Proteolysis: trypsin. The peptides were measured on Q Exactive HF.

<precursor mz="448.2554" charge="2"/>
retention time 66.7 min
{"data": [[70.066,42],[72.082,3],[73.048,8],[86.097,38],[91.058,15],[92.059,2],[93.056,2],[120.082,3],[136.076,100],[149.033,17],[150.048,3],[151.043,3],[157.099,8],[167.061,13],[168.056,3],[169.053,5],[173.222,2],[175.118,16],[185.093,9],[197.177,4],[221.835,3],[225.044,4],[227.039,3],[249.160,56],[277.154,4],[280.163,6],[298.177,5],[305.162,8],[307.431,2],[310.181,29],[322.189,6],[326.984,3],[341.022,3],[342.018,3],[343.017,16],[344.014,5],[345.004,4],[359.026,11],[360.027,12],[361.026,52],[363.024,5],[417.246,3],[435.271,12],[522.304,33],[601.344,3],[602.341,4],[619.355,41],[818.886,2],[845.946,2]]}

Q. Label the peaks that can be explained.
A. y1+ +R at 175.118 | y2+ +F at 322.189 | y3+ +L at 435.271 | y4+ +S at 522.304 | y5+ +P at 619.355 | y5++ at 310.181 | b2+ +LY at 277.154 | y2-NH3+ at 305.162 | y5-H2O+ at 601.344 | a2+ at 249.160 | int PS-CO at 157.099 | int PS at 185.093 | int PSL-H2O at 280.163 | int PSL at 298.177 | imm. P at 70.066 | imm. L/I at 86.097 | imm. F at 120.082 | imm. Y at 136.076

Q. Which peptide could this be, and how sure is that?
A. LYPSLFR, probability 99%

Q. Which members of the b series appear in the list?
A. b2.

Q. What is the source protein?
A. Glucose-6-phosphate 1-dehydrogenase (zwf, O54537, Streptococcus pneumoniae), residues 21 to 27.

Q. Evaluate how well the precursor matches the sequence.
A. Using the theoretical m/z of 448.2554, one obtains an error of -0.1 ppm.